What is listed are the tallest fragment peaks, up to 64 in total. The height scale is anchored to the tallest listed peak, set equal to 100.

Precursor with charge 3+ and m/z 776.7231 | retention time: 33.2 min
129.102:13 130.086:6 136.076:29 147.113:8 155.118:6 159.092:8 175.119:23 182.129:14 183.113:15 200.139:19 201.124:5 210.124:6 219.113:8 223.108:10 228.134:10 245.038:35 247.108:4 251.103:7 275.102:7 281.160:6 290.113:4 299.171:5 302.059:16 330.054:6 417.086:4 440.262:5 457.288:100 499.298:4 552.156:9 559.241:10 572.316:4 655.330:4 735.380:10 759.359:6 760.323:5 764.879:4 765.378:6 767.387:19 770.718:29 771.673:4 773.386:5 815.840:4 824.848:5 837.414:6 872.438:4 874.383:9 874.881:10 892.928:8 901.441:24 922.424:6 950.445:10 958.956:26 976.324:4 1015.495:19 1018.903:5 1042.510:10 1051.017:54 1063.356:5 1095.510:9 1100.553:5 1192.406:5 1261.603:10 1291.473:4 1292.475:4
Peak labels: y1 (175.12), y4 (559.24), y6 (759.36), y7 (922.42), y10 (1261.60), y12^2+ (773.39), y13^2+ (837.41), y14^2+ (901.44), y15^2+ (958.96), y16^2+ (1015.50), y17^2+ (1051.02), y18^2+ (1100.55), b2 (228.13), b3 (299.17), y12-NH3^2+ (764.88), y14-NH3^2+ (892.93), y15-NH3^2+ (950.45), y17-NH3^2+ (1042.51), b2-H2O (210.12), b3-H2O (281.16), a2 (200.14), precursor-H2O^3+ (770.72), SI-H2O internal (183.11), SI internal (201.12), YS-CO internal (223.11), YS internal (251.10), Imm-Y (136.08), y12-NH3^2+ M+1 (765.38)
Best candidate: QVALDQQQRPIEYSISHC[Carbamidomethyl]R, 0.99
PTMs: carbamidomethylation on C18 | Calculated mass: 2327.1441 Da | Cleavages seen: 12 of 18 | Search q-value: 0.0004 | Protein: HTH-type transcriptional regulator GgaR (ggaR, P0ACM7) | Protein positions: 220-238 | Species: Escherichia coli | Measured neutral mass: 2327.147 Da | Order not fixed by the main ion series: Q8-R9, P10-E12, S14-I15, S16-C18

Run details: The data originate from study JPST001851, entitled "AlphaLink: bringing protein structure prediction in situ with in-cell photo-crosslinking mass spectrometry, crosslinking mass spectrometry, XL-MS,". The sample is from Escherichia coli. Photo-leucine labelled E. coli UV-crosslinked in cells; membrane enrichment, SDS-PAGE in-gel trypsin digestion, SCX then SEC fractionation; C18 nanoLC on Orbitrap Fusion Lumos, DDA, decision-tree HCD, Orbitrap MS2. Experimental condition: run type: fraction series; strain: K12; material: cells; treatment: photo-leucine labelling and in-cell UV crosslinking; dose: 0.75 mM photo-leucine; time: 22 h growth; medium: M9 minimal medium with 0.2% glucose; extract: membrane fraction, crosslinked peptides enriched by SCX and SEC; fraction: SCX20_SEC10. The proteins underwent trypsin digestion. Measured on Orbitrap Fusion Lumos.